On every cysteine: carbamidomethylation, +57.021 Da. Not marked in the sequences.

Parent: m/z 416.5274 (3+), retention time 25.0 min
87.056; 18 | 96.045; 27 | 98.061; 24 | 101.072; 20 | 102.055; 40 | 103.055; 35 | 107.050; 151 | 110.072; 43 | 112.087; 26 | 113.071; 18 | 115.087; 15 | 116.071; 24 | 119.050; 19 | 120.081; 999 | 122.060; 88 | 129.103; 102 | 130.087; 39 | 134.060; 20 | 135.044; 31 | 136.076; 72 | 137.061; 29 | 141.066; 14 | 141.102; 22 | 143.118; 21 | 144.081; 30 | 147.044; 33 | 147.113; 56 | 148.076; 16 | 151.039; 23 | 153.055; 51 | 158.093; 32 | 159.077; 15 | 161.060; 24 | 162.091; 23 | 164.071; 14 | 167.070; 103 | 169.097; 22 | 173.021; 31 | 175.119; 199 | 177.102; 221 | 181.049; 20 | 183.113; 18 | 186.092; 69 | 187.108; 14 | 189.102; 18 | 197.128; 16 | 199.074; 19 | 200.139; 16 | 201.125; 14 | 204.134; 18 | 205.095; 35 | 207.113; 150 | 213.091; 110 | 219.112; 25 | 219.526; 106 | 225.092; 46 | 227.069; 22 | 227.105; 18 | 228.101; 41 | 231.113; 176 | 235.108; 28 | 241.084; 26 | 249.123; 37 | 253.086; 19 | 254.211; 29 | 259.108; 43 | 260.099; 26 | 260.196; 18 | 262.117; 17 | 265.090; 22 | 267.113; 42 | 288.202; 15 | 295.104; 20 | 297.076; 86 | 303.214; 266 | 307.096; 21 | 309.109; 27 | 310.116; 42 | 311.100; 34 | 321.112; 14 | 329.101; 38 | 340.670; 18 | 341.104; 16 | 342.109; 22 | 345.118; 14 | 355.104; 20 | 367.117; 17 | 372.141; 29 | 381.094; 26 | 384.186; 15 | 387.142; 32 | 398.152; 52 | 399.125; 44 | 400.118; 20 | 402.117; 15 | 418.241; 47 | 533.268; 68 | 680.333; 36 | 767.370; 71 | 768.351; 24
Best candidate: EFGFSFDDKR (confident)
Mods: none
Molecular formula: C57H78N14O18
Calculated monoisotopic mass: 1246.5619 Da
Bond coverage: 6 of 9
Stretches of unproven order: E1-F4
Identified fragments: 102.055 -> a1 | 112.087 -> Imm-R-NH3 | 120.081 -> Imm-F | 158.093 -> y1-NH3 | 175.119 -> y1 | 249.123 -> a2 | 259.108 -> b2-H2O | 303.214 -> y2 | 340.670 -> y5++ | 384.186 -> y6++ | 418.241 -> y3 | 533.268 -> y4 | 680.333 -> y5 | 767.370 -> y6

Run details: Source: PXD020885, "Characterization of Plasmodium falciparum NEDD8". Species: Saccharomyces cerevisiae. Experimental condition: strain: BY4741; material: anti-HA immunoprecipitate of cell lysate; genotype: rub1 deletion expressing HA-tagged P. falciparum NEDD8; treatment: anti-HA immunoprecipitation; medium: YPD; extract: in-gel tryptic digest. Digestion: trypsin. The mass spectrometer used was Q Exactive HF, with HCD as the fragmentation method.